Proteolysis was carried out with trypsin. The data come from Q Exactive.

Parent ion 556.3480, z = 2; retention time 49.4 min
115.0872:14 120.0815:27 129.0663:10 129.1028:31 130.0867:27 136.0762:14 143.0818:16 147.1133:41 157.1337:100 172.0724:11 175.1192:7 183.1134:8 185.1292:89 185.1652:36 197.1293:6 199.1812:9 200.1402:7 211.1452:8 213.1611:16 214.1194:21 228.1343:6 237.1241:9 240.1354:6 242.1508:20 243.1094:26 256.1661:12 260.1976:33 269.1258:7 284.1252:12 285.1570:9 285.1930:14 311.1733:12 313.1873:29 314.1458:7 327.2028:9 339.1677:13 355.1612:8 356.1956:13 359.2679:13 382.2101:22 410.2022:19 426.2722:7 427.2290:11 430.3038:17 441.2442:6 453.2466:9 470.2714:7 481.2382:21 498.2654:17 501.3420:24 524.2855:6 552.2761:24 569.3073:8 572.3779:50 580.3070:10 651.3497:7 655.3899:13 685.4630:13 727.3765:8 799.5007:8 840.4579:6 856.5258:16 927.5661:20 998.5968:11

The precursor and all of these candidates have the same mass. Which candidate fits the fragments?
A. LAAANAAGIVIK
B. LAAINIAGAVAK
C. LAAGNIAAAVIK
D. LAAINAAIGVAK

C. Matched ions (b and y): 10 for A, 6 for B, 15 for C and 6 for D.

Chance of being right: 0.99
Identified fragments: 147.1133 -> y1 | 260.1976 -> y2 | 359.2679 -> y3 | 430.3038 -> y4 | 501.3420 -> y5 | 572.3779 -> y6 | 685.4630 -> y7 | 799.5007 -> y8 | 856.5258 -> y9 | 927.5661 -> y10 | 998.5968 -> y11 | 185.1292 -> b2 | 256.1661 -> b3 | 313.1873 -> b4 | 427.2290 -> b5 | 129.1028 -> y1-H2O | 130.0867 -> y1-NH3 | 410.2022 -> b5-NH3 | 157.1337 -> a2 | 285.1930 -> a4 | 115.0872 -> int AA-CO | 129.0663 -> int AG | 143.0818 -> int AA | 172.0724 -> int GN | 185.1652 -> int VI-CO | 200.1402 -> int NI-CO | 213.1611 -> int VI | 214.1194 -> int AAA | 228.1343 -> int NI | 242.1508 -> int AAV | 243.1094 -> int AGN | 285.1570 -> int GNI | 314.1458 -> int AAGN | 327.2028 -> int IAAA | 356.1956 -> int AGNI